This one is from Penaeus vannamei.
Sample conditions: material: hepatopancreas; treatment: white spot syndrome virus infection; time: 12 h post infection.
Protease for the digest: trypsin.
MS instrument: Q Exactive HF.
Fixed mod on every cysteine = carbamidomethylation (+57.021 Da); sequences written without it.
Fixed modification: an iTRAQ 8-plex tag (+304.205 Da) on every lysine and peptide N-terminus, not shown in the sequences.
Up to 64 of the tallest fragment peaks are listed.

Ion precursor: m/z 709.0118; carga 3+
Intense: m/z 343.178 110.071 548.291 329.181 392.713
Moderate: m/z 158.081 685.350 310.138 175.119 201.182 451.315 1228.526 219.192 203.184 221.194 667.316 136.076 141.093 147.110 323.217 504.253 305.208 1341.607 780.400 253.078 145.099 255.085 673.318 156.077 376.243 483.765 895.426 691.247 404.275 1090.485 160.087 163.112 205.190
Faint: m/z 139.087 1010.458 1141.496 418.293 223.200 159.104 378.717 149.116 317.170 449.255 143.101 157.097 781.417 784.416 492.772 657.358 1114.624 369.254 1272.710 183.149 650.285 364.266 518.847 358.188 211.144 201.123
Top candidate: AGDHVISMDDLYGGTNR - very high
Modified residues: only the fixed ones; Monoisotopic mass: 2124.0213 Da; Intensity explained: 50%; Bond coverage: 12 of 16; Species: Penaeus vannamei; Measured neutral mass: 2124.014 Da; Cleavage: one end was not made by the enzyme; Residues whose order the peaks leave open: G2-D3, G13-N16
Peak labels:
| m/z | ion |
|---|---|
| 110.07 | immonium H |
| 136.08 | immonium Y |
| 175.12 | y1 |
| 201.12 | int. IS |
| 343.18 | b4^2+ |
| 376.24 | b1 |
| 392.71 | b5^2+ |
| 449.26 | b6^2+ |
| 483.77 | b7-H2O^2+ |
| 492.77 | b7^2+ |
| 504.25 | y5 |
| 548.29 | b3 |
| 650.29 | y6-NH3 |
| 657.36 | a4 |
| 667.32 | y6 |
| 673.32 | b10^2+ |
| 685.35 | b4 |
| 780.40 | y7 |
| 784.42 | b5 |
| 895.43 | y8 |
| 1010.46 | y9 |
| 1141.50 | y10 |
| 1228.53 | y11 |
| 1341.61 | y12 |